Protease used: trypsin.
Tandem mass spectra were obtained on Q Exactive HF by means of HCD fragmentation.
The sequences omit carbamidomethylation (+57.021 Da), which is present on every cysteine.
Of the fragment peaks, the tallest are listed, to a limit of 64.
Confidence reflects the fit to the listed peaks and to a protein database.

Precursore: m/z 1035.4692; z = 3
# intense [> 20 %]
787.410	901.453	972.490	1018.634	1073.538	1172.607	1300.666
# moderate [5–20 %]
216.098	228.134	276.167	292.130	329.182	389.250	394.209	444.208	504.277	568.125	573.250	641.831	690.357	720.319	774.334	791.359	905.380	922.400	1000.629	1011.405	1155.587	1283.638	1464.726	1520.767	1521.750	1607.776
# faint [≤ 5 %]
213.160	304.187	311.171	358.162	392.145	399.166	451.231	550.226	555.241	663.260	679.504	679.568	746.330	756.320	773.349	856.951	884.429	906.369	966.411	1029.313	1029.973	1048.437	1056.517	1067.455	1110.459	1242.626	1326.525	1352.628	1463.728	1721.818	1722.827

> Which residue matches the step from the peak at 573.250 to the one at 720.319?
It works out to 147.069, which fits phenylalanine (F) (residue mass 147.068).

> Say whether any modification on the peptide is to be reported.
No, none to report.

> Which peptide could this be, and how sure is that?
TNLDEFAMGSSTENSGYQVTANPWDLTR, probability 99%

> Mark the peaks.
216.098 (b2), 228.134 (int NL), 276.167 (y2), 292.130 (int YQ), 311.171 (b3-H2O), 329.182 (b3), 358.162 (int LDE), 389.250 (y3), 392.145 (int DEF), 394.209 (y6 2+), 399.166 (int PWD), 444.208 (b4), 451.231 (y7 2+), 504.277 (y4), 555.241 (b5-H2O), 573.250 (b5), 641.831 (y11-H2O 2+), 690.357 (y5), 720.319 (b6), 773.349 (b7-H2O), 774.334 (b7-NH3), 787.410 (y6), 791.359 (b7), 884.429 (y7-NH3), 901.453 (y7), 922.400 (b8), 972.490 (y8), 1048.437 (b10-H2O), 1056.517 (y9-NH3), 1073.538 (y9), 1155.587 (y10-NH3), 1172.607 (y10), 1283.638 (y11-NH3), 1300.666 (y11), 1463.728 (y12), 1464.726 (y12 iso1), 1607.776 (y14), 1721.818 (y15), 1722.827 (y15 iso1)

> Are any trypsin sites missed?
None present.

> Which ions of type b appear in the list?
b2, b3, b4, b5, b6, b7 and b8.